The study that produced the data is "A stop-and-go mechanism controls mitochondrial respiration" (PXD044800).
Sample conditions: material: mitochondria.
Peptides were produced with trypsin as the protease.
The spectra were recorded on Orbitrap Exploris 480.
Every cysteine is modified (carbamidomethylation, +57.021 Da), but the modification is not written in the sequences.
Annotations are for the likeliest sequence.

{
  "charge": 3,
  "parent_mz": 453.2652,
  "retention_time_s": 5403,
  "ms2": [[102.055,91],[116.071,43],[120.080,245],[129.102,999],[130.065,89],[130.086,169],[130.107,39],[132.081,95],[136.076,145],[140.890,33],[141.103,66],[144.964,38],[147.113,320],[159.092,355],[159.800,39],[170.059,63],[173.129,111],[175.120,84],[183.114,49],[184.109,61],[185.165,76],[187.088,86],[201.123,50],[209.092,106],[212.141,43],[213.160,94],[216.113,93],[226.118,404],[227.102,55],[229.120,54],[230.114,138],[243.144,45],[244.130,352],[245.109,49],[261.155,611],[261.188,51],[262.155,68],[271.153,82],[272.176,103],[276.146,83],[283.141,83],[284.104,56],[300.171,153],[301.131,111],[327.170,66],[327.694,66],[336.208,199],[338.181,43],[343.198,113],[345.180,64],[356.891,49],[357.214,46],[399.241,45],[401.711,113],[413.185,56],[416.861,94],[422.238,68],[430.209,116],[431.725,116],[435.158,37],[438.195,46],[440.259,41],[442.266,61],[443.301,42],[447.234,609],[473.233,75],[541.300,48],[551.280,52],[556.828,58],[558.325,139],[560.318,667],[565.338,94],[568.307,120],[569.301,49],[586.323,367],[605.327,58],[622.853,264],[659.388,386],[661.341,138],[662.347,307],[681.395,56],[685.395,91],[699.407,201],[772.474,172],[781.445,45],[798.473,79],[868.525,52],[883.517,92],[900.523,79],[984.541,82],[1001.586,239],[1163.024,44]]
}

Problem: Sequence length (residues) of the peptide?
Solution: It has 11 residues.

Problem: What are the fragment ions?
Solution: y1-H2O+ at 129.102, y1-NH3+ at 130.086, y1-H2O+ isotope at 130.107, y1+ at 147.113, W immonium at 159.092, internal-IV-CO at 185.165, a2+ at 201.123, internal-IV at 213.160, b2+ at 229.120, internal-TQ at 230.114, y2-H2O+ at 243.144, y2-NH3+ at 244.130, y2+ at 261.155, internal-LW-CO at 272.176, internal-LW at 300.171, internal-WN at 301.131, internal-TQI at 343.198, b3+ at 357.214, internal-VLW at 399.241, y3-NH3+ at 430.209, internal-TQIV at 442.266, y3+ at 447.234, internal-DKTQ at 473.233, y9-NH3++ at 556.828, a5+ at 558.325, y4+ at 560.318, y9++ at 565.338, b5-H2O+ at 568.307, b5-NH3+ at 569.301, b5+ at 586.323, y10++ at 622.853, y5+ at 659.388, b6-H2O+ at 681.395, b6+ at 699.407, y6+ at 772.474, b7-NH3+ at 781.445, b7+ at 798.473, y7-NH3+ at 883.517, y7+ at 900.523, y8-NH3+ at 984.541, y8+ at 1001.586

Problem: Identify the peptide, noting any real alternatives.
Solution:
  IDKTQIVLWNK, probability 99%

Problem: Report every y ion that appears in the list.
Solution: y1, y2, y3, y4, y5, y6, y7, y8, y9 and y10.

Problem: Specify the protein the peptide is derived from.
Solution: Small ribosomal subunit protein uS4m (NAM9, P27929), residues 174 to 184.